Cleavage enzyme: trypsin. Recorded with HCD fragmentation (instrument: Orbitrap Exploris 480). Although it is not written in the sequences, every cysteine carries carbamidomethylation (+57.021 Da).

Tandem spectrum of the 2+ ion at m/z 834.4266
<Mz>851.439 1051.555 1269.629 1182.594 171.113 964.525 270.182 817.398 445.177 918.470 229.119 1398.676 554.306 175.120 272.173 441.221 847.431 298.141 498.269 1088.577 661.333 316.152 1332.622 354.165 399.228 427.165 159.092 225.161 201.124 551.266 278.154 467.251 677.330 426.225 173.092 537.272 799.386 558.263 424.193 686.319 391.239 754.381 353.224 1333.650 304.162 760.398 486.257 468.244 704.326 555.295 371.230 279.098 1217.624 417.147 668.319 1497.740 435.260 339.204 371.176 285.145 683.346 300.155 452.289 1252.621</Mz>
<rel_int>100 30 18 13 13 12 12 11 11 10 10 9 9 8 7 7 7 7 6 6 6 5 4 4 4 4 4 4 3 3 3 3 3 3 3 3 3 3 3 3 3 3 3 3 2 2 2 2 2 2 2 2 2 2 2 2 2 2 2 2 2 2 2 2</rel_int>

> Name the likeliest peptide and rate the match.
GIVESMSIPAEIHER
Assignment confidence: 99%

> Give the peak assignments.
| m/z | ion |
|---|---|
| 171.11 | b2 |
| 175.12 | y1 |
| 201.12 | internal SI |
| 229.12 | internal VE |
| 270.18 | b3 |
| 298.14 | internal PAE |
| 304.16 | y2 |
| 316.15 | internal VES |
| 371.23 | a4 |
| 399.23 | b4 |
| 424.19 | y3-NH3 |
| 426.23 | y7^2 |
| 441.22 | y3 |
| 468.24 | b5-H2O |
| 486.26 | b5 |
| 554.31 | y4 |
| 677.33 | internal PAEIHE |
| 683.35 | y5 |
| 686.32 | b7-H2O |
| 704.33 | b7 |
| 754.38 | y6 |
| 851.44 | y7 |
| 964.53 | y8 |
| 1051.56 | y9 |
| 1182.59 | y10 |
| 1269.63 | y11 |
| 1398.68 | y12 |
| 1497.74 | y13 |
Probable second peptide in the scan: TAYDEGLASVYPEPR [z=2] - b2 173.09, y2 272.17, y4 498.27, y5 661.33, y6 760.40, y7 847.43, y8 918.47, y10 1088.58, y11 1217.62